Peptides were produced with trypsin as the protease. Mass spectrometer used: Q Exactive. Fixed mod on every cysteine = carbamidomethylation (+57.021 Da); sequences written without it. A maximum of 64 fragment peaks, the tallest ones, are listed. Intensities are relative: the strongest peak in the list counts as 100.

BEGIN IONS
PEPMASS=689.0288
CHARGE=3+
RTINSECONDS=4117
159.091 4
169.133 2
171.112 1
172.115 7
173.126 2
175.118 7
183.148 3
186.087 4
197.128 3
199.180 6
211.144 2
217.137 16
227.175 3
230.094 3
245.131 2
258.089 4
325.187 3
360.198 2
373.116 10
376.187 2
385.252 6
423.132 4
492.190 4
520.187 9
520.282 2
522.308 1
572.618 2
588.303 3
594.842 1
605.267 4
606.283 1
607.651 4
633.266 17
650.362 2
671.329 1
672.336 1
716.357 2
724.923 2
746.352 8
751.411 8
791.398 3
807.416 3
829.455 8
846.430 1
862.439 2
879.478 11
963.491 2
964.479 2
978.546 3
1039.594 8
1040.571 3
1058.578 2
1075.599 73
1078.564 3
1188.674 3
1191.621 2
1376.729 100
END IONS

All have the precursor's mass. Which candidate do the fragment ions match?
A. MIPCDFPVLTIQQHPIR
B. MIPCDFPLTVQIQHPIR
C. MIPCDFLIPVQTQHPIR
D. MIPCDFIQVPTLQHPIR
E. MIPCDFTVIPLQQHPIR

Which one? C, MIPCDFLIPVQTQHPIR.

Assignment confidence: secure
Ions assigned: y9 at 1075.599; int. PCDFL at 633.266; a2 at 217.137; y7 at 879.478; int. PCD at 373.116; int. PCDFLI at 746.352; y6 at 751.411; y1 at 175.118; y3 at 385.252; int. CDF at 423.132; y15^3+ at 607.651; y10 at 1188.674; y8 at 978.546; int. PVQ at 325.187; y5 at 650.362; b2 at 245.131; y14^2+ at 862.439; y9-17 at 1058.578; int. DFL at 376.187; y12^2+ at 724.923; y10^2+ at 594.842; y4 at 522.308